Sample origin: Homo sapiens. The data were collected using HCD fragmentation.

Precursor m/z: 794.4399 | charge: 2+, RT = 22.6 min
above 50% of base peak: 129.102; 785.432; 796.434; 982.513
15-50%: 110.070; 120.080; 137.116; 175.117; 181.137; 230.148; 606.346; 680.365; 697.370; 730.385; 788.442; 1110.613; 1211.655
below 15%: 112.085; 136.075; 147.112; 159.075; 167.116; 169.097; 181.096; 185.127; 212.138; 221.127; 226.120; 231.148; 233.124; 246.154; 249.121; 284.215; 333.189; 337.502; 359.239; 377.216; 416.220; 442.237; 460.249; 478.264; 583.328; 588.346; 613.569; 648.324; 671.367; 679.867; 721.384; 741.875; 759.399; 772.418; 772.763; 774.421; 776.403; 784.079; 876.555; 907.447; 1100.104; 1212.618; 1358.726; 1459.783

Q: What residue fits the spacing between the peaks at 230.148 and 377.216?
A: The step is 147.068; phenylalanine (F) has residue mass 147.068 and matches it.

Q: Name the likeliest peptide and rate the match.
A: KTFTKWVNSHLAR
Confidence: 99%

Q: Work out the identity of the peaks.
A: y1+ at 175.12; y2+ at 246.15; y3+ at 359.24; y5+ at 583.33; y6+ at 697.37; y7+ at 796.43; y8+ at 982.51; y9+ at 1110.61; y10+ at 1211.66; y11+ at 1358.73; y11++ at 679.87; y12+ at 1459.78; y12++ at 730.39; b2+ at 230.15; b3+ at 377.22; b4+ at 478.26; y12-H2O++ at 721.38; b2-H2O+ at 212.14; b4-H2O+ at 460.25; b5-H2O+ at 588.35; b6-H2O+ at 774.42; b10-NH3+ at 1212.62; parent-H2O++ at 785.43; int(LA) at 185.13; int(TF-CO) at 221.13; int(TF) at 249.12; imm H at 110.07; imm R-NH3 at 112.09; imm F at 120.08